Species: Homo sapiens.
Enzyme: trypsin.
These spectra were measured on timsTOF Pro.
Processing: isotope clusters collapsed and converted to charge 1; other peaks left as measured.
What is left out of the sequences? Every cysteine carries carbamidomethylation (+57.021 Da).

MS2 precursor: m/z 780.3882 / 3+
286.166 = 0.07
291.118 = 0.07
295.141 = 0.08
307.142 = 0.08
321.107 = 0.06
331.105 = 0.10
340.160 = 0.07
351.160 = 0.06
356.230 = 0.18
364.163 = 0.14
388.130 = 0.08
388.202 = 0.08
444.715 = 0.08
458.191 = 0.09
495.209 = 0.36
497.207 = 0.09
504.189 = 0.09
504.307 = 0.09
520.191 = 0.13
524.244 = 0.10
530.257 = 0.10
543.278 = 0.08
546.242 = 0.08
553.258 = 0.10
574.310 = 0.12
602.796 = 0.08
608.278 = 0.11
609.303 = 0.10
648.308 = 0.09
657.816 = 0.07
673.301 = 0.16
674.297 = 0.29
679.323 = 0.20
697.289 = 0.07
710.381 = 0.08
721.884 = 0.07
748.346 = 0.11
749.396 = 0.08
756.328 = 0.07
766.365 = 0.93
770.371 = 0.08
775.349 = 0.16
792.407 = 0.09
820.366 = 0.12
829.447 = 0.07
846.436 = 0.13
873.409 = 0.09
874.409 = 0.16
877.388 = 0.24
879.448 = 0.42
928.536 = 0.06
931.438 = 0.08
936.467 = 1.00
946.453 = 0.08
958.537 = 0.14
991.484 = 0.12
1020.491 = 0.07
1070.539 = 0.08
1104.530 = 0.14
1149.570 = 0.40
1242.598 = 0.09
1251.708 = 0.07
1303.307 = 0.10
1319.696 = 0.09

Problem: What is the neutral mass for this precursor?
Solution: Neutral mass: 2338.143 Da; formula: (m/z − 1.00728) × 3.

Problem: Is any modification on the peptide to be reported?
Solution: No, there is none to report.

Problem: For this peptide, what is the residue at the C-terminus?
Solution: K (lysine).

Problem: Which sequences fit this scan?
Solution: VTPGSTCAVFGLGGVGLSAIMGCK, probability 0.99

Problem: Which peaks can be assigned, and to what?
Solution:
- y9, 936.467
- y7, 766.365
- y8, 879.448
- y12, 1149.570
- y4, 495.209
- y6, 679.323
- y3, 364.163
- y5, 608.278
- y7-H2O, 748.346
- b9, 873.409
- y14, 1319.696
- y2, 307.142
- b6, 543.278
- b10, 1020.491
- b8-H2O, 756.328
- y6++, 340.160

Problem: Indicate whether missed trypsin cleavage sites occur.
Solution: It has none.

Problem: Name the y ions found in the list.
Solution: y2, y3, y4, y5, y6, y7, y8, y9, y12 and y14.

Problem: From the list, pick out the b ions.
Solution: b6, b9 and b10.

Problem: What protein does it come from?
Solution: Alcohol dehydrogenase 1A (ADH1A, P07327), residues 190 to 213.